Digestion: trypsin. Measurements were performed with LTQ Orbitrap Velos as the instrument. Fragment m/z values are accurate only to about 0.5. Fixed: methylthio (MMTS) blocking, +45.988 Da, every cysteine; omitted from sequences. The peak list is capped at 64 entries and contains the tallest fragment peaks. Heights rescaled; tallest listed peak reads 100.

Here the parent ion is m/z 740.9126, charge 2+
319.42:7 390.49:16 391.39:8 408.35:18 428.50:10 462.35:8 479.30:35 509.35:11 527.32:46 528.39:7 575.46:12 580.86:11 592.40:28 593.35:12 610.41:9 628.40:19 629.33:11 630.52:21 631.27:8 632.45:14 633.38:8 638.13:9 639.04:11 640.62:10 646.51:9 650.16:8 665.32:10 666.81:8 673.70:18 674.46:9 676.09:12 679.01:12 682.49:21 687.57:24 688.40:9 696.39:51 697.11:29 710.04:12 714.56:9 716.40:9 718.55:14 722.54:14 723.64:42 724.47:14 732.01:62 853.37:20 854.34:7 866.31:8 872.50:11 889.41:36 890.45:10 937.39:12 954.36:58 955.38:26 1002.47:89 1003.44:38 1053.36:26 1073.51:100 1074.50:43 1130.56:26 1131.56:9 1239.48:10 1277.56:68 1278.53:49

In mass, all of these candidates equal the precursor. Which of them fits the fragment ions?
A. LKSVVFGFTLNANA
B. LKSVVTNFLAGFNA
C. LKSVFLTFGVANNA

B.

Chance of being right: 99%
Assigned peaks: 462.35 y5-NH3 | 479.30 y5 | 509.35 b5-H2O | 527.32 b5 | 528.39 b5 isotope | 592.40 y6 | 593.35 y6 isotope | 610.41 b6-H2O | 628.40 b6 | 629.33 b6 isotope | 696.39 b13 2+ | 732.01 p-H2O 2+ | 853.37 y8 | 854.34 y8 isotope | 889.41 b8 | 890.45 b8 isotope | 937.39 y9-NH3 | 954.36 y9 | 955.38 y9 isotope | 1002.47 b9 | 1003.44 b9 isotope | 1053.36 y10 | 1073.51 b10 | 1074.50 b10 isotope | 1130.56 b11 | 1131.56 b11 isotope | 1239.48 y12 | 1277.56 b12 | 1278.53 b12 isotope